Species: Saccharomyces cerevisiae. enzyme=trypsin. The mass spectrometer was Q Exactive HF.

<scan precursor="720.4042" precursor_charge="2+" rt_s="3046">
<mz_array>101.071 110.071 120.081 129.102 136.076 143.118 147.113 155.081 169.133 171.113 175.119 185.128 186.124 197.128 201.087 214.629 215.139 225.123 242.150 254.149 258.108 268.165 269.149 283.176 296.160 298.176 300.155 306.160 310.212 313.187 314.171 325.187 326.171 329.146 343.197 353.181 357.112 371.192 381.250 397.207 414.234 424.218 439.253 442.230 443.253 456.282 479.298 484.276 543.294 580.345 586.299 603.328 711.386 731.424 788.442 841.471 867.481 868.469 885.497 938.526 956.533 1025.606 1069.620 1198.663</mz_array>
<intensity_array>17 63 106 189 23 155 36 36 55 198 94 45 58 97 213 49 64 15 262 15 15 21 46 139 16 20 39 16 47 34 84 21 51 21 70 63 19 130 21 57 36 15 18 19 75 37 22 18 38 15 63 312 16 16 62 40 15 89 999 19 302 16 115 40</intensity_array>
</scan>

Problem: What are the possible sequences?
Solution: GLAELAPGKPVTMR [confident]

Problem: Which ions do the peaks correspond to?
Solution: 143.118 a2+, 155.081 int(PG), 169.133 int(PV-CO), 171.113 b2+, 175.119 y1+, 185.128 int(LA), 186.124 int(GK), 197.128 int(PV), 201.087 int(AE), 242.150 b3+, 283.176 int(PGK), 296.160 int(LAE-H2O), 298.176 int(PVT), 306.160 y2+, 314.171 int(LAE), 343.197 a4+, 353.181 b4-H2O+, 371.192 b4+, 443.253 y8++, 456.282 a5+, 479.298 int(PGKPV), 484.276 b5+, 580.345 int(PGKPVT), 586.299 y5-NH3+, 603.328 y5+, 731.424 y6+, 788.442 y7+, 867.481 y8-H2O+, 868.469 y8-NH3+, 885.497 y8+, 938.526 y9-H2O+, 956.533 y9+, 1069.620 y10+, 1198.663 y11+

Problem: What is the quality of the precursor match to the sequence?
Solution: The calculated value is m/z 720.4056, and the resulting error is -1.9 ppm.

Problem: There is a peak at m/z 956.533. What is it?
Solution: m/z 956.533, ion y9+, the last 9 residues (APGKPVTMR), charge 1+.